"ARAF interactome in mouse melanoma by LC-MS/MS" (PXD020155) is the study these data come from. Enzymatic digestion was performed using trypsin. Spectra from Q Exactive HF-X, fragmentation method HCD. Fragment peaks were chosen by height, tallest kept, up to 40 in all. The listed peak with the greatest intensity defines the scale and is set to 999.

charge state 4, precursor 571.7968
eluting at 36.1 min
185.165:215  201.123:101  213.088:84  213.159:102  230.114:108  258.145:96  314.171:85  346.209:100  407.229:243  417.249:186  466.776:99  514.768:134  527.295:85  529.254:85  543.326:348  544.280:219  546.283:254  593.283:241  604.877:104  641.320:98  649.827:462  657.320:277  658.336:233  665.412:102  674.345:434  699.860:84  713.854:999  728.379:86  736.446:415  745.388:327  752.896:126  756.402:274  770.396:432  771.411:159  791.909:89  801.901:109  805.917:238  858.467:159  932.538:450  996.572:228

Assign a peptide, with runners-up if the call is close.
ERAEQESARQLQLAQEAAQK, probability 99%

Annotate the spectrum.
346.209: y3, 417.249: y4, 546.283: y5, 674.345: y6, 745.388: y7, 858.467: y8, 771.411: y14++, 529.254: b9++, 593.283: b10++, 649.827: b11++, 713.854: b12++, 770.396: b13++, 805.917: b14++, 258.145: y2-NH3, 657.320: y6-NH3, 641.320: b11-NH3++

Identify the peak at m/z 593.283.
m/z 593.283 is b10++: the first 10 residues (ERAEQESARQ), charge 2+.

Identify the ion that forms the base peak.
That's b12++ at m/z 713.854, in other words the first 12 residues (ERAEQESARQLQ), charge 2+.

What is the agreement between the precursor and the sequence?
m/z calculated: 571.7965. Resulting error: +0.6 ppm.

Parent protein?
Plectin (Plec, Q9QXS1), residues 2171 to 2190.